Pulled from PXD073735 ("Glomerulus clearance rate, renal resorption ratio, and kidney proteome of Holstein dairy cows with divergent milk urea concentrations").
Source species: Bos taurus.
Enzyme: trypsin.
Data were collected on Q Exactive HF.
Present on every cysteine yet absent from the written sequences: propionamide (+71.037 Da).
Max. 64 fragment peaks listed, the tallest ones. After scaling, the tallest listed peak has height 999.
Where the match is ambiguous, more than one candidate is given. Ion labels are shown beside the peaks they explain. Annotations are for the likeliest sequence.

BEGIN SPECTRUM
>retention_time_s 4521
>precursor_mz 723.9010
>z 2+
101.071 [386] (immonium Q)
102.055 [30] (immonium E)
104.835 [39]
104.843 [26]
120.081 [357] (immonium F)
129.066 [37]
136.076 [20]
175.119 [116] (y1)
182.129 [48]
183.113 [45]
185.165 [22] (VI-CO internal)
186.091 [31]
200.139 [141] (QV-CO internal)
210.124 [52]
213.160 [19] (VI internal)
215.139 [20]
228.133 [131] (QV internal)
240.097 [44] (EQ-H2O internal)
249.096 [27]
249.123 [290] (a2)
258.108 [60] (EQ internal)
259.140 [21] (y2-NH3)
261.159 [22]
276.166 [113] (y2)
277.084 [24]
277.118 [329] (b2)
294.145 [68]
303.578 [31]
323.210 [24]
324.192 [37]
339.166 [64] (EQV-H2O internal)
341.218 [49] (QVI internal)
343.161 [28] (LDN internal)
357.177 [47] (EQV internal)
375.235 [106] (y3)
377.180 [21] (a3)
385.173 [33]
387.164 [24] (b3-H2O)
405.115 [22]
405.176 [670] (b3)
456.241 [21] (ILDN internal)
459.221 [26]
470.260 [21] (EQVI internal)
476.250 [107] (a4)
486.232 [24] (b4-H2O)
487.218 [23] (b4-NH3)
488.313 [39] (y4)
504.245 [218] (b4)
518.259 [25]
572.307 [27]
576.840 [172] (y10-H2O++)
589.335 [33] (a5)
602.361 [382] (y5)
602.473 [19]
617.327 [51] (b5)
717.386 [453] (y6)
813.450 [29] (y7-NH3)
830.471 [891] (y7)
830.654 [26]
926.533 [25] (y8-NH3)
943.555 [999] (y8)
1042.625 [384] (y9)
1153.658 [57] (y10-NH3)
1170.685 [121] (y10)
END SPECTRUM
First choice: FEQVILDNIVTR - very strong
Chemical formula: C65H107N17O20 | Theoretical neutral mass: 1445.7878 Da | Precursor error: -0.3 ppm | Explained intensity: 91% | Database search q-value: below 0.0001 | Organism: Bos taurus